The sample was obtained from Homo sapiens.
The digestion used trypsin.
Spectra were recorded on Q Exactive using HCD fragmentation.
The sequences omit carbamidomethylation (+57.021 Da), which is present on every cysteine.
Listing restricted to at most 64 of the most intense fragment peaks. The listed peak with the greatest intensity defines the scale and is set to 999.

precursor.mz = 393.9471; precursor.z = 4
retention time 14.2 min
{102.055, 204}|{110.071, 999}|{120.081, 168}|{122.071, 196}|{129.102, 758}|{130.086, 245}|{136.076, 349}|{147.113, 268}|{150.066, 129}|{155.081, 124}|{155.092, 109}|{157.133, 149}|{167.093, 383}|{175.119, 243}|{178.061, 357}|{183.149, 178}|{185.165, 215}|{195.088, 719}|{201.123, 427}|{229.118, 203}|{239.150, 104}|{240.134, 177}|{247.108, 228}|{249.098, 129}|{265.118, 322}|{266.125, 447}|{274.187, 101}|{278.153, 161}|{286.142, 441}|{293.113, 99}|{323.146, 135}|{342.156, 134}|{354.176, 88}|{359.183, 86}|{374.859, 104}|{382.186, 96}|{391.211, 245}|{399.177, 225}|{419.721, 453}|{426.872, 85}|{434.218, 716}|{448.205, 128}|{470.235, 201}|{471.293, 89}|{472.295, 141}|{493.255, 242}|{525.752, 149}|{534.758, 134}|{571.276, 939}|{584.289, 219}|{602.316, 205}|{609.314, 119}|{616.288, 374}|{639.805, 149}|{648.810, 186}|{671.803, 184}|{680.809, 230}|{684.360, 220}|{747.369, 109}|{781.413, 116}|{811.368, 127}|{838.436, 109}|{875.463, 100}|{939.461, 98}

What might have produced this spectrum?
IVEYEKEM(ox)EKMK
Chance of being right: 0.95
Other contenders: n/a

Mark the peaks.
102.055 [imm E], 129.102 [y1-18], 130.086 [y1-17], 136.076 [imm Y], 147.113 [y1], 185.165 [a2], 278.153 [y2], 470.235 [y7(2+)], 525.752 [y8-18(2+)], 534.758 [y8(2+)], 584.289 [y9-64(2+)], 616.288 [y9(2+)], 639.805 [b10-17(2+)], 648.810 [y10-64(2+)], 671.803 [y10-18(2+)], 680.809 [y10(2+)], 747.369 [y6-64], 811.368 [y6], 875.463 [y7-64], 939.461 [y7]
Likely also present: GHFGPIHCVR [z=3] - 175.119 [y1], 195.088 [b2], 274.187 [y2], 342.156 [b3], 399.177 [b4], 434.218 [y3], 571.276 [y4], 609.314 [b6], 684.360 [y5], 781.413 [y6], 838.436 [y7]